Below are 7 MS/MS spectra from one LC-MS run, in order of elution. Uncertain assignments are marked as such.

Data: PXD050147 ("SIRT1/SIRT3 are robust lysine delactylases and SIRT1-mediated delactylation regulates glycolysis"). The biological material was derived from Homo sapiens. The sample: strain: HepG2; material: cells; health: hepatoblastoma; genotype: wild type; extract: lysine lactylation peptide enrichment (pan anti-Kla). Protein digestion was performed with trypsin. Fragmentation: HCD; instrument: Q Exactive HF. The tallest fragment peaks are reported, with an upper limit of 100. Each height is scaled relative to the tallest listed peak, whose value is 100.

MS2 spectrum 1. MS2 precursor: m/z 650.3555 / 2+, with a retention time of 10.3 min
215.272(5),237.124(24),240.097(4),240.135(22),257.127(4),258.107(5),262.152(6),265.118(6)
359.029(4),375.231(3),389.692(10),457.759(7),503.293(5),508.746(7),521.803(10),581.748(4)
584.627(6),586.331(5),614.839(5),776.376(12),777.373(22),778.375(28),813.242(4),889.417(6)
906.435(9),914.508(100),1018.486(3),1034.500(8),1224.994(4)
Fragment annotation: 262.15 y2 +SR, 375.23 y3 +I, 503.29 y4 +Q, 914.51 y7 +PNK[Lactyl], 457.76 y7^2, 521.80 y8^2 +K, 586.33 y9^2 +E, 614.84 y10^2 +G, 258.11 b3 +AGE, 240.10 b3-H2O
Possible sequences:
1. AGEKPNK[Lactyl]QISR (80%)

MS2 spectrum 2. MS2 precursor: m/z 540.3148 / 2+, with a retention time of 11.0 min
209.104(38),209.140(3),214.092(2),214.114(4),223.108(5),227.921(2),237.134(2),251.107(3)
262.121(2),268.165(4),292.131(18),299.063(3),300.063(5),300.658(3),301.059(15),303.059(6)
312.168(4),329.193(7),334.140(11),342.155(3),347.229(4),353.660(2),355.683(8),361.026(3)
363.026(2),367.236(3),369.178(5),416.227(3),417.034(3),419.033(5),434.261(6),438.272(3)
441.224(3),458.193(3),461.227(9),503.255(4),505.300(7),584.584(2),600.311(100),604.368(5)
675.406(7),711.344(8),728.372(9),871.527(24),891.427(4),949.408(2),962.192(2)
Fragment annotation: 347.23 y2 +K[Lactyl]K, 434.26 y3 +S, 505.30 y4 +A, 604.37 y5 +V, 675.41 y6 +A, 871.53 y8 +PV, 209.10 b2 +AH, 268.17 internal PVA, 367.24 internal PVAV, 438.27 internal PVAVA
Possible sequences:
1. AHPVAVASK[Lactyl]K (65%)
2. AHPVAVASKK[Lactyl] (20%)
Too few site-determining ions to place the modification firmly.
Protein match: Methyl-CpG-binding domain protein 1 (MBD1, Q9UIS9)
Protein's organism: Homo sapiens

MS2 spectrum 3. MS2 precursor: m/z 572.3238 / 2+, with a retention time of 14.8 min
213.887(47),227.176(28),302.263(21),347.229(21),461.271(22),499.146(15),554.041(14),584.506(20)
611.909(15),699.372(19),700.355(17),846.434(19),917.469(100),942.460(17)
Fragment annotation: 347.23 y2 +K[Lactyl]K, 461.27 y3 +N, 846.43 y6 +EQQ, 917.47 y7 +A, 227.18 b2 +LL, 700.36 y5-NH3
Possible sequences:
1. LLAEQQNK[Lactyl]K (85%)
Bond coverage: 4 of 8
Protein match: Splicing factor C9orf78 (C9orf78, Q9NZ63)
Protein's organism: Homo sapiens

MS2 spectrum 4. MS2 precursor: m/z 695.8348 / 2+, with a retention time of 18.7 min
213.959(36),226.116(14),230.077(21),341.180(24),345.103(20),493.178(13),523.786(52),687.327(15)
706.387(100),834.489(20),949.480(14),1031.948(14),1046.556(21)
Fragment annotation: 706.39 y5, 834.49 y6 +K, 1046.56 y8 +PD, 523.79 y8^2, 230.08 b2 +ND, 345.10 b3 +D, 687.33 precursor-NH3^2, 341.18 internal PDK
Possible sequences:
1. NDDPDKPSFK[Lactyl]R (35%)

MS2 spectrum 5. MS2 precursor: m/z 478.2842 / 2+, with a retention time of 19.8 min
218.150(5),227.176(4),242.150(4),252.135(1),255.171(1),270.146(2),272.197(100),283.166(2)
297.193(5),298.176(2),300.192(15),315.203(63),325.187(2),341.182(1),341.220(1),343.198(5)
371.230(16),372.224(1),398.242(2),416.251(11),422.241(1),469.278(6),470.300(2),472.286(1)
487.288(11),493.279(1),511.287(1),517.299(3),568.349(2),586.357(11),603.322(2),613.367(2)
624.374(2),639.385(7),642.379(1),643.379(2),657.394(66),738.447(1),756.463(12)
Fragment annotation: 218.15 y2 +AK, 643.38 y6, 756.46 y7 +I, 469.28 precursor-H2O^2
Possible sequences:
1. GAAIPAK[Lactyl]GAK (30%)
2. GAAIPAKGAK[Lactyl] (10%)
Too few site-determining ions to place the modification firmly.

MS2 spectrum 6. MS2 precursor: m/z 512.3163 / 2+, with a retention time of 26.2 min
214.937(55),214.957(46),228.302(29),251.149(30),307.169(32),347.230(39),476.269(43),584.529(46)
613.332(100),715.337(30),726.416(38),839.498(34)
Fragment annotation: 347.23 y2 +K[Lactyl]K, 476.27 y3 +E, 613.33 y4 +H, 307.17 y4^2, 726.42 y5 +I, 839.50 y6 +L, 251.15 internal IH
Possible sequences:
1. ALLIHEK[Lactyl]K (75%)
2. ALLIHEKK[Lactyl] (10%)
Too few site-determining ions to place the modification firmly.
Protein match: General transcription factor IIE subunit 1 (GTF2E1, P29083)
Protein's organism: Homo sapiens

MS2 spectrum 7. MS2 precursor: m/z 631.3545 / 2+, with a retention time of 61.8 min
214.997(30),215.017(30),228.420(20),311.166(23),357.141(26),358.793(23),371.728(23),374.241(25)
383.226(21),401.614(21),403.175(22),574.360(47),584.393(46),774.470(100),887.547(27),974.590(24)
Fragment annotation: 374.24 y3 +NLK, 574.36 y4 +K[Lactyl], 774.47 y6 +SL, 887.55 y7 +I, 974.59 y8 +S, 357.14 b4-H2O
Possible sequences:
1. ASESISLK[Lactyl]NLK (90%)
Bond coverage: 5 of 10
Protein match: LIM domain only protein 7 (LMO7, Q8WWI1)
Protein's organism: Homo sapiens